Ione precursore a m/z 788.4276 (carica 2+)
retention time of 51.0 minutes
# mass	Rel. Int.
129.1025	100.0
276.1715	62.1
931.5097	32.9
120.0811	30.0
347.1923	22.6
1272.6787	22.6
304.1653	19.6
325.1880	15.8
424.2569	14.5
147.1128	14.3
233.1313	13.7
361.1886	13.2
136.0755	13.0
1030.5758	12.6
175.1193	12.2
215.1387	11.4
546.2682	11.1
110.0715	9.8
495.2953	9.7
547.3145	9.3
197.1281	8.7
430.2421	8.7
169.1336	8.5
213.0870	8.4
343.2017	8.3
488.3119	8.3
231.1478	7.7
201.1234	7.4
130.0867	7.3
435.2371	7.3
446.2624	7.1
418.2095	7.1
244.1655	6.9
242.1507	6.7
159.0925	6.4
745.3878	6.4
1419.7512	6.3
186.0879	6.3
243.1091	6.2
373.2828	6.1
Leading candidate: [Carbamidomethyl]-VFGGQVGGETVDLLK
Chance of being right: 0.85
Calculated monoisotopic mass: 1574.8304 Da | Precursor mass error: +6.5 ppm | Share of listed intensity explained: 63% | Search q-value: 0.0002 | Residues whose order the peaks leave open: G7-V11
Fragment annotation: 120.08 = imm F, 129.10 = a1, 130.09 = y1-NH3, 147.11 = y1, 186.09 = int. GQ, 201.12 = int. TV, 243.11 = int. GGQ, 276.17 = a2, 304.17 = b2, 361.19 = b3, 373.28 = y3, 418.21 = b4, 488.31 = y4, 546.27 = b5, 931.51 = y9, 1030.58 = y10, 1272.68 = y13, 1419.75 = y14

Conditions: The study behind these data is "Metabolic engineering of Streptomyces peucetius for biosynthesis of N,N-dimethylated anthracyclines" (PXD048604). Sampled organism(s): Streptomyces peucetius subsp. caesius. The enzyme used for digestion was trypsin. Data were collected with HCD fragmentation on Q Exactive HF.